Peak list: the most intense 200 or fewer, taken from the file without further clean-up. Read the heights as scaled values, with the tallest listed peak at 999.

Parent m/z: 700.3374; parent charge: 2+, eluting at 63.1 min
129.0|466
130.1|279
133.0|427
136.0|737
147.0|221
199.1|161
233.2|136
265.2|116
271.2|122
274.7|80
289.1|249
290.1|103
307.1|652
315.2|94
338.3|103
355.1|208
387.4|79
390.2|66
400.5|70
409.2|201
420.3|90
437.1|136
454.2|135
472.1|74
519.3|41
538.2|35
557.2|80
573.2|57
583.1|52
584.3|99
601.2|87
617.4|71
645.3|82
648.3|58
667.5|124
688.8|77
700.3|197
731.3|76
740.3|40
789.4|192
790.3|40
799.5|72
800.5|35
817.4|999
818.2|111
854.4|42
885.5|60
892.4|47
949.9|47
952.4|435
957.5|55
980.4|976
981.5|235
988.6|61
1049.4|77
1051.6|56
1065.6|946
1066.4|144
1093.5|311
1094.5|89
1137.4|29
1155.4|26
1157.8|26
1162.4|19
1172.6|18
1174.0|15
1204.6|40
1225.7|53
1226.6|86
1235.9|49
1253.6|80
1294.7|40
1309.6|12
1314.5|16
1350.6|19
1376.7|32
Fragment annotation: no assignments
Peptide call: no reliable match

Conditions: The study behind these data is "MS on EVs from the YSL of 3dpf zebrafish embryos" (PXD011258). Species of origin: Danio rerio. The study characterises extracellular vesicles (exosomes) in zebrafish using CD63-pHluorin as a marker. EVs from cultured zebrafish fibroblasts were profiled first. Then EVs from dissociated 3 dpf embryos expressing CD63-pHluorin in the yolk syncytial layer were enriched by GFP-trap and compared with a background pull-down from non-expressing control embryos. Protein cleavage by trypsin. The mass spectrometer used was LTQ Orbitrap, with HCD as the fragmentation method. Fragments were measured at unit resolution, so match them within 0.5 m/z.